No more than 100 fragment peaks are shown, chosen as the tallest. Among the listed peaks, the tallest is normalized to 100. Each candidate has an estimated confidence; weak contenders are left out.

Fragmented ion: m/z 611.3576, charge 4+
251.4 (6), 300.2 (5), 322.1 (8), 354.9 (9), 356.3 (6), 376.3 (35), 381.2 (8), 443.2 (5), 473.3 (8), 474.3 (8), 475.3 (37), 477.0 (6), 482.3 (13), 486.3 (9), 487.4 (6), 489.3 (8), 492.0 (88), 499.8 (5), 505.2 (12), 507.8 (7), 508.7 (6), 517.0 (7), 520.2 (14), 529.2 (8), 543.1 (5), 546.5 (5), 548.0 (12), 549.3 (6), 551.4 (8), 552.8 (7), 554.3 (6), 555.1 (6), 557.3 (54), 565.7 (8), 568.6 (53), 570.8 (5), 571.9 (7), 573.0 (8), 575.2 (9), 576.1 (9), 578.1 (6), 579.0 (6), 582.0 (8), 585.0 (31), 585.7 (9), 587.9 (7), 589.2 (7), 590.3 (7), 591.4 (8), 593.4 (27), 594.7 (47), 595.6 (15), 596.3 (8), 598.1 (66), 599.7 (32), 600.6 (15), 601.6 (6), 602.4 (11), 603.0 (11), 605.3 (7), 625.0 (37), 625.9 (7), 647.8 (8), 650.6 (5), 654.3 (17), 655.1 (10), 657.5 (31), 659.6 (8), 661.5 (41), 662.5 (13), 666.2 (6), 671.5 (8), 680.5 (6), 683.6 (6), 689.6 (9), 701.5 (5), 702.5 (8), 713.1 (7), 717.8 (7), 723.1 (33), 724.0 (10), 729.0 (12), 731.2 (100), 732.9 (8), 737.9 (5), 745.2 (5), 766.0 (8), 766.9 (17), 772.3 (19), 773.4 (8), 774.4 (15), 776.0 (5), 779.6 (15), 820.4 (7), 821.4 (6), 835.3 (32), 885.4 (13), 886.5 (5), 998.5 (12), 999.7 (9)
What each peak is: 376.3 is y1; 475.3 is y2; 661.5 is y3; 774.4 is y4; 492.0 is y6^2; 598.1 is y8^2; 654.3 is y9^2; 723.1 is y10^2; 779.6 is y11^2; 520.2 is y11^3; 657.5 is y14^3; 473.3 is b2; 772.3 is b4; 885.4 is b5; 998.5 is b6; 568.6 is b7^2; 625.0 is b8^2; 731.2 is b10^2; 766.9 is b11^2; 835.3 is b12^2; 557.3 is b12^3; 594.7 is b13^3; 662.5 is y3 isotope; 773.4 is b4 isotope; 886.5 is b5 isotope; 999.7 is b6 isotope
Peptide: (tmt)-QDWLILHIPDAHLWVK(tmt) (confidence 99%)
Modified residues: a TMT 6/10/11-plex tag on the N-terminus and a TMT 6/10/11-plex tag on K16 | Chemical formula: C112[13C]8H182N26[15N]2O26 | Calculated mass: 2441.3989 Da | Cleavages seen: 12 of 15 | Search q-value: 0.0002 | Measured neutral mass: 2441.401 Da | Stretches of unproven order: Q1-D2, W3-L4, P9-D10

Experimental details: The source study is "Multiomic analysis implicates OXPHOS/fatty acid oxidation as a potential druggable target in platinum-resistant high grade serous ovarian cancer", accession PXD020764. The sample was prepared from Homo sapiens. Conditions of this sample: material: cells; health: high grade serous ovarian cancer; extract: acetyl-lysine peptide enrichment (acetylome); multiplexed conditions: cell line pairs (platinum-sensitive and resistant), carboplatin 8 h, 24 h or vehicle, plus bridge channel. Enzymatic digestion was performed using trypsin. The measurements used Orbitrap Fusion as the mass spectrometer and CID for fragmentation. Fragments were measured at unit resolution, so match them within 0.5 m/z.